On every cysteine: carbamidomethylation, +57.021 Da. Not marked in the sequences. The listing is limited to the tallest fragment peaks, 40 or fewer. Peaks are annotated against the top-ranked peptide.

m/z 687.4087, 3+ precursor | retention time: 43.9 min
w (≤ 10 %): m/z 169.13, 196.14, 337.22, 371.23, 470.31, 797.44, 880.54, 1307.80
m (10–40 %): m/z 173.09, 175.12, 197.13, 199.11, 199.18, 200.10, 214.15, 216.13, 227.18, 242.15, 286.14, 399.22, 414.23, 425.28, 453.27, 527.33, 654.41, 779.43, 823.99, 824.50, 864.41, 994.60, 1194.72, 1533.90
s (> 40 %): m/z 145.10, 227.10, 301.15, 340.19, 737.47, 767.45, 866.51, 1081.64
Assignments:
175.12 → y(1) +R
470.31 → y(4) +PVV
737.47 → y(7) +PLG
994.60 → y(9) +KE
1081.64 → y(10) +S
1307.80 → y(12) +II
654.41 → y(12)++
823.99 → y(15)++ +LPE
880.54 → y(16)++ +I
173.09 → b(2) +TA
301.15 → b(3) +Q
414.23 → b(4) +I
1533.90 → b(14)
767.45 → b(14)++
145.10 → a(2)
169.13 → internal PV-CO
197.13 → internal PV
199.11 → internal PE-CO
199.18 → internal IL-CO
200.10 → internal AQ
214.15 → internal QI-CO
216.13 → internal SK
227.10 → internal PE
227.18 → internal IL
242.15 → internal QI
340.19 → internal LPE
453.27 → internal ILPE
824.50 → y(15)++ isotope
Best candidate: TAQILPEIISKEPLGPVVR [confident, 99%]
Matched intensity: 78% | Bonds covered: 10 of 18 | Protein: General L-amino acid-binding periplasmic protein (aapJ, B6EHS9) | Location: 216-234 | Taxon: Aliivibrio salmonicida | Residues whose order the peaks leave open: T1-A2, L5-E7, K11-E12, P13-L14, P16-V18

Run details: The sample was prepared from Aliivibrio salmonicida LFI1238. The sample was digested using trypsin. Note that the data were acquired on Q Exactive with HCD fragmentation.